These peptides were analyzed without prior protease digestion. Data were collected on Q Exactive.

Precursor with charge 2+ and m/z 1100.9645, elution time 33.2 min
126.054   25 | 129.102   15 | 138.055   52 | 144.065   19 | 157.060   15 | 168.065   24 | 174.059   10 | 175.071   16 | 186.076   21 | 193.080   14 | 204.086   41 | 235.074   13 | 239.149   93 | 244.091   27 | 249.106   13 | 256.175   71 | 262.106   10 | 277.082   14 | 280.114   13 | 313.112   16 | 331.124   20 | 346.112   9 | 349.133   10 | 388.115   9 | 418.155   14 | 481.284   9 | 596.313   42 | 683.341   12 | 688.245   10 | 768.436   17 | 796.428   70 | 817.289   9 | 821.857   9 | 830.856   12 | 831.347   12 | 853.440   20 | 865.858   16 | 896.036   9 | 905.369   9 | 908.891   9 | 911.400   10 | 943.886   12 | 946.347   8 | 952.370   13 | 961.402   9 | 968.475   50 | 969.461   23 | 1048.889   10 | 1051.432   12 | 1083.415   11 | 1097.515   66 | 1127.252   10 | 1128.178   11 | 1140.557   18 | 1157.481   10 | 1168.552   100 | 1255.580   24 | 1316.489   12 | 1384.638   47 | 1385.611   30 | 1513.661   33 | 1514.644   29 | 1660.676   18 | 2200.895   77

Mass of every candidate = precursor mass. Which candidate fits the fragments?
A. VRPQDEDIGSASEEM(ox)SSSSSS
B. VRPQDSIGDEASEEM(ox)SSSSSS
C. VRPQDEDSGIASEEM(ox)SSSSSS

B, VRPQDSIGDEASEEM(ox)SSSSSS.

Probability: 0.99
Peak identities: 175.07 -> y2-H2O; 193.08 -> y2; 235.07 -> int(M(ox)S); 239.15 -> b2-NH3; 244.09 -> int(QD); 256.18 -> b2; 262.11 -> y3-H2O; 277.08 -> int(EM(ox)); 280.11 -> y3; 313.11 -> int(QDS-H2O); 331.12 -> int(QDS); 349.13 -> y4-H2O; 481.28 -> b4; 596.31 -> b5; 683.34 -> b6; 688.25 -> y7; 768.44 -> a7; 796.43 -> b7; 817.29 -> y8; 821.86 -> b15-H2O(2+); 830.86 -> b15(2+); 853.44 -> b8; 865.86 -> b16-NH3(2+); 908.89 -> b17-H2O(2+); 961.40 -> b18(2+); 968.48 -> b9; 1051.43 -> y20(2+); 1097.52 -> b10; 1140.56 -> a11; 1168.55 -> b11; 1255.58 -> b12; 1384.64 -> b13; 1513.66 -> b14; 1660.68 -> b15; 2200.90 -> p